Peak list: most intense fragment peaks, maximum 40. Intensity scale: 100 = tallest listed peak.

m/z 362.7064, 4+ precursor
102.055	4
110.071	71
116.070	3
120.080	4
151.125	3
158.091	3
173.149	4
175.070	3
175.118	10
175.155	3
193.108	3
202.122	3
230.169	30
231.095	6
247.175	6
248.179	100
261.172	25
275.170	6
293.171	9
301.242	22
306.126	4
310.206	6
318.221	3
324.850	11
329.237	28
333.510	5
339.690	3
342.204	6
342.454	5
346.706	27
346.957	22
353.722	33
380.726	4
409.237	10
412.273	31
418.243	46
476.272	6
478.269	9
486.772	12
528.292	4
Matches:
1. (tmt)-VM(ox)HESSK(tmt)R: almost certain, 99%
Modified residues: a TMT 6/10/11-plex tag on the N-terminus, oxidation on M2 and a TMT 6/10/11-plex tag on K7; Molecular formula: C55[13C]8H108N16[15N]2O18S; Calculated mass: 1446.8019 Da; Mass error: -3.7 ppm; Explained intensity: 64%; Backbone bonds with an ion: 6 of 7; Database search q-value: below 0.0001; Protein: Bridging integrator 2 (Bin2, D3Z6Q9); Measured neutral mass: 1446.796 Da; Order not fixed by the main ion series: S6-K7
Matched peaks: y1 +R = 175.118, y3^2 +SK(tmt) = 310.206, y4^2 +S = 353.722, y5^2 +E = 418.243, y6^2 +H = 486.772, y6^3 = 324.850, b1 +(tmt)-V = 329.237, b2 +M(ox) = 476.272, y1-17 = 158.091, y5-18^2 = 409.237, b2-64 = 412.273, a1 = 301.242, prec-64^4 = 346.706, int(SS) = 175.070, imm(E) = 102.055, imm(H) = 110.071, intact tag = 230.169, prec-64^4+i = 346.957

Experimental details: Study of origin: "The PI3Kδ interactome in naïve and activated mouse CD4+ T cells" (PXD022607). Biological source: Mus musculus. Sample details: material: CD4+ T cell blasts; extract: streptavidin affinity purification; mixed: p110δ-AviTag vs control pull-down, unstimulated vs TCR-stimulated. The peptides result from digestion with trypsin. Data were collected with HCD fragmentation on Q Exactive Plus.